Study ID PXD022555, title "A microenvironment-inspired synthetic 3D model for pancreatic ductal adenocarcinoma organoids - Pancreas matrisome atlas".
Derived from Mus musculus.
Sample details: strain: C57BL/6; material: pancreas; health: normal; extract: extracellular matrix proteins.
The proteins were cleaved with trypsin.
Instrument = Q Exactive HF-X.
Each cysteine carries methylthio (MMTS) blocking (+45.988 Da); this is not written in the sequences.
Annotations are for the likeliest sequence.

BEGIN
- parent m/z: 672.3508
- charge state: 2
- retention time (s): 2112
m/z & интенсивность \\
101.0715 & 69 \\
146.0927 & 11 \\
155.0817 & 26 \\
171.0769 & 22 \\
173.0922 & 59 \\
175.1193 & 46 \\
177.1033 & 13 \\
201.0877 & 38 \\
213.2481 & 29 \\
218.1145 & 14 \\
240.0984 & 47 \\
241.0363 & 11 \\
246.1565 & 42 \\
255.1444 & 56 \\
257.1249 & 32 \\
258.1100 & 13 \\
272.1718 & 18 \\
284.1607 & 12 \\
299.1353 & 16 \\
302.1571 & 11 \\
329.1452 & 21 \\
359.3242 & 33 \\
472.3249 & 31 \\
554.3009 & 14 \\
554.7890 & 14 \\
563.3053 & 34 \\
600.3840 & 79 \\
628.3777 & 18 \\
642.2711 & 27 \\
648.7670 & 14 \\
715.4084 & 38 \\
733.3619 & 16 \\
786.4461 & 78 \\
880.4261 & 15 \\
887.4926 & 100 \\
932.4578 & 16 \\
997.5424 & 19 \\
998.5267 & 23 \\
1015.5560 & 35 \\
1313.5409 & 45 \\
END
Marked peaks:
175.1193 y1
246.1565 y2
472.3249 y4
600.3840 y5
715.4084 y6
786.4461 y7
887.4926 y8
1015.5560 y9
201.0877 b2
329.1452 b3
997.5424 y9-H2O
998.5267 y9-NH3
563.3053 y10-H2O^2
173.0922 a2
240.0984 internal-EQ-H2O
257.1249 internal-QQ
258.1100 internal-EQ
101.0715 imm Q
Match: AEQQTADQLLAR (firm)
Formula: C55H94N18O21
Calculated monoisotopic mass: 1342.6841 Da
Precursor error: +2.2 ppm
Intensity explained: 64%
Backbone bonds with an ion: 9 of 11
Protein: Laminin subunit gamma-1 (Lamc1, P02468)
Location: 1328-1339
Taxon: Mus musculus
Neutral mass: 1342.687 Da